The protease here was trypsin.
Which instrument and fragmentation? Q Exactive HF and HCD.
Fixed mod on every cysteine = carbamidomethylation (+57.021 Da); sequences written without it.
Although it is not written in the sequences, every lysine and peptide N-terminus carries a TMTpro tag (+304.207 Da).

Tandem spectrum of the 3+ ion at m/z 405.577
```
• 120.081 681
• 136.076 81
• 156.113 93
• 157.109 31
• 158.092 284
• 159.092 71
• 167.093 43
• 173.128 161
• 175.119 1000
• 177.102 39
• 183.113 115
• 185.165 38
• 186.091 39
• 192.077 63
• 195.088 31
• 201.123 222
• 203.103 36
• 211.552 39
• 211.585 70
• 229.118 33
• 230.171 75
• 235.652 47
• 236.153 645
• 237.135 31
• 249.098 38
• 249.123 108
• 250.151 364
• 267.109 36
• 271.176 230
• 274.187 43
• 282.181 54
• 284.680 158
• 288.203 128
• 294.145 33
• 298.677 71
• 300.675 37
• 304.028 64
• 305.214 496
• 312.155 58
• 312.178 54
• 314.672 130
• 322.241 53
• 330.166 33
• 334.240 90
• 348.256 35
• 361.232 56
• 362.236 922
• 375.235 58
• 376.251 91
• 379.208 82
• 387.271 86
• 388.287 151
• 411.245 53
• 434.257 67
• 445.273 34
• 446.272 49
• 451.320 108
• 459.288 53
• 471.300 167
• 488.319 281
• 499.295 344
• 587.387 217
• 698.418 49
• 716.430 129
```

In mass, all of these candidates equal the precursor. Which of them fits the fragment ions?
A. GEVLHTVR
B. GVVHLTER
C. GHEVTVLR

Answer: C (GHEVTVLR). Matches (b and y ions) = 4 for A, 2 for B and 10 for C.

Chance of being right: 99%
Ion assignments: 175.119 (y1) | 288.203 (y2) | 387.271 (y3) | 488.319 (y4) | 587.387 (y5) | 716.430 (y6) | 362.236 (b1) | 499.295 (b2) | 250.151 (b2^2) | 314.672 (b3^2) | 157.109 (y1-H2O) | 158.092 (y1-NH3) | 271.176 (y2-NH3) | 698.418 (y6-H2O) | 334.240 (a1) | 471.300 (a2) | 173.128 (internal VT-CO) | 183.113 (internal VT-H2O) | 201.123 (internal VT) | 229.118 (internal EV) | 249.098 (internal HE-H2O) | 267.109 (internal HE) | 312.155 (internal EVT-H2O) | 330.166 (internal EVT) | 305.214 (cleaved tag)